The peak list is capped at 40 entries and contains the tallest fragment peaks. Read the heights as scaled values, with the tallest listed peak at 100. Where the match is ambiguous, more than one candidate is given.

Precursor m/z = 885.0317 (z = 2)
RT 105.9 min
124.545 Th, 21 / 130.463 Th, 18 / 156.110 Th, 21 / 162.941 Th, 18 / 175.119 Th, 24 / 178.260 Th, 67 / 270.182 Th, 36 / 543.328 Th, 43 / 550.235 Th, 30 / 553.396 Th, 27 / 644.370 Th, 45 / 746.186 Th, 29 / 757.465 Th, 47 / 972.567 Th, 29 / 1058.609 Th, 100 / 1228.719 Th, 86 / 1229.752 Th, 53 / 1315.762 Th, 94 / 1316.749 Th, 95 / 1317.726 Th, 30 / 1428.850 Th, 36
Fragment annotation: y1 at 175.119, y5 at 543.328, y6 at 644.370, y7 at 757.465, y10 at 1058.609, y12 at 1228.719, y13 at 1315.762, y14 at 1428.850, b3 at 270.182
Proposed sequence: VGIALSGLSTIITPSLAR
Probability: 0.99
Elemental formula: C79H141N21O24
Theoretical neutral mass: 1768.0458 Da
Precursor mass error: +1.7 ppm
Neutral mass: 1768.049 Da
Residues whose order the peaks leave open: V1-I3, G7-L8, S9-I11, P14-A17

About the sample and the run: Yeast (Saccharomyces cerevisiae) strains expressing HA-tagged Tom40 or a Tom40-18 variant were compared with a pdr5-deletion strain carrying the empty p426-ADH vector, four replicates each. The design likely probes proteins associated with the mitochondrial outer membrane translocase Tom40. Experimental condition: organism: Saccharomyces cerevisiae. The proteins were cleaved with trypsin. The fragments were produced by HCD.